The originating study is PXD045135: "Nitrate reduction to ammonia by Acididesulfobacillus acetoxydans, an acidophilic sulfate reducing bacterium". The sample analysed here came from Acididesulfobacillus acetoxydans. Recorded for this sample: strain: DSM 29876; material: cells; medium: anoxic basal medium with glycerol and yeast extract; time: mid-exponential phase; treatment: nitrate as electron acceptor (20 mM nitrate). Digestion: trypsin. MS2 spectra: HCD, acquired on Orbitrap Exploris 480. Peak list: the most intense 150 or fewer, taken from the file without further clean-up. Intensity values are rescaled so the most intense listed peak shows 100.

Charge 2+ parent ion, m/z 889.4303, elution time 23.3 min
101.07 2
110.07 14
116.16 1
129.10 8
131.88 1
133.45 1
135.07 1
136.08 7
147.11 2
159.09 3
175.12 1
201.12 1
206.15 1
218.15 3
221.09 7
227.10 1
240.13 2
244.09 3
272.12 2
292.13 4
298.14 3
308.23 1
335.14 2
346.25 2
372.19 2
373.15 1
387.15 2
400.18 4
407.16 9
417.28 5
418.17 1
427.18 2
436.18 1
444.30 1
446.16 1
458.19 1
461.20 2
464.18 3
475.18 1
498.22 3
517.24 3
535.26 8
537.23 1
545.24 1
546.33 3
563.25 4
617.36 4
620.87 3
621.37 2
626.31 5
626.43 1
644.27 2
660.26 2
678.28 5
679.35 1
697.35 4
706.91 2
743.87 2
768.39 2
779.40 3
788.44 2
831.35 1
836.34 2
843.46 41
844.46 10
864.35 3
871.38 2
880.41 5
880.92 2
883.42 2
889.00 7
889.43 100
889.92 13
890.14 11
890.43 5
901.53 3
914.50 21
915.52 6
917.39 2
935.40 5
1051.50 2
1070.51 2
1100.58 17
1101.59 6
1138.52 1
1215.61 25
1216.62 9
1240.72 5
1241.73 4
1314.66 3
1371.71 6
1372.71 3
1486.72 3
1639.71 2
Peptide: YGADGVDWAPEAEAKAK (prob. 0.99)
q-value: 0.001
Species: Acididesulfobacillus acetoxydans
Observed mass: 1776.846 Da
Marked peaks: y1 (147.11), y2 (218.15), y3 (346.25), y4 (417.28), y5 (546.33), y6 (617.36), y8 (843.46), y9 (914.50), y10 (1100.58), y11 (1215.61), y12 (1314.66), y13 (1371.71), y14 (1486.72), y14^2+ (743.87), b2 (221.09), b3 (292.13), b4 (407.16), b5 (464.18), b6 (563.25), b7 (678.28), b8 (864.35), b9 (935.40), y1-18 (129.10), y2-17 (201.12), b5-18 (446.16), b6-18 (545.24), b7-18 (660.26), b9-18 (917.39), a5 (436.18), a6 (535.26), parent-17^2+ (880.92), parent^2+ (889.43), internal-PE (227.10), internal-GAD (244.09), internal-DGV (272.12), internal-APE (298.14), internal-DWA (373.15), internal-DGVD (387.15), internal-PEAE (427.18), internal-PEAEA (498.22), imm Y (136.08), imm W (159.09), y8 isotope (844.46), y10 isotope (1101.59), y11 isotope (1216.62), y13 isotope (1372.71)